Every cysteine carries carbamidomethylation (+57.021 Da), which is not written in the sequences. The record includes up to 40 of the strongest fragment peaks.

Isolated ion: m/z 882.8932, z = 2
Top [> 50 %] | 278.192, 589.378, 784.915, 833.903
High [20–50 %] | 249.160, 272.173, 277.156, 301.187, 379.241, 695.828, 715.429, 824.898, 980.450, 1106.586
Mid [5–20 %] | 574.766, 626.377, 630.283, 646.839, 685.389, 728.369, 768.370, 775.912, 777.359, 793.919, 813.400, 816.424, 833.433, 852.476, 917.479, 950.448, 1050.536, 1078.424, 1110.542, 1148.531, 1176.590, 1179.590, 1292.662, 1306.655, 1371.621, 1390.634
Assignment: IYLES[+79.9663]EHGS[+79.9663]PLTPR[+6.0201] (almost certain, 99%)
Mods: phosphorylation on S5, phosphorylation on S9 and a heavy SILAC label on R14
Chemical formula: C65[13C]6H113N19O29P2
Monoisotopic mass: 1763.7628 Da
Cleavages seen: 5 of 13
Protein: BCL11 transcription factor A (BCL11A, Q9H165)
Protein positions: 197-210
Organism: Homo sapiens
Precursor neutral mass: 1763.772 Da
Residues whose order the peaks leave open: I1-Y2, L3-H7, G8-S9, P10-L11, P13-R14
Interpreted peaks:
mz,ion
278.192,y2
379.241,y3
589.378,y5
813.400,y7
277.156,b2
715.429,y7-H3PO4
852.476,y8-H3PO4
1148.531,y10-H3PO4
574.766,y10-H3PO4^2
695.828,y12-H3PO4^2
777.359,y13-H3PO4^2
1078.424,b9-H3PO4
249.160,a2
833.903,precursor-H3PO4^2

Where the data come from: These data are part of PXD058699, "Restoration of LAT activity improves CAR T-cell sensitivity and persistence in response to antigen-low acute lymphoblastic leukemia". In terms of species, the sample is from Homo sapiens. Sample details: strain: Jurkat (CD22BBz CAR clone) co-incubated with NALM6; material: cells; time: 15 min co-incubation; extract: phosphopeptides (TiO2 and Fe-NTA enrichment); fraction: high pH fraction 11. Protease: trypsin. Recorded with HCD fragmentation (instrument: Q Exactive HF-X).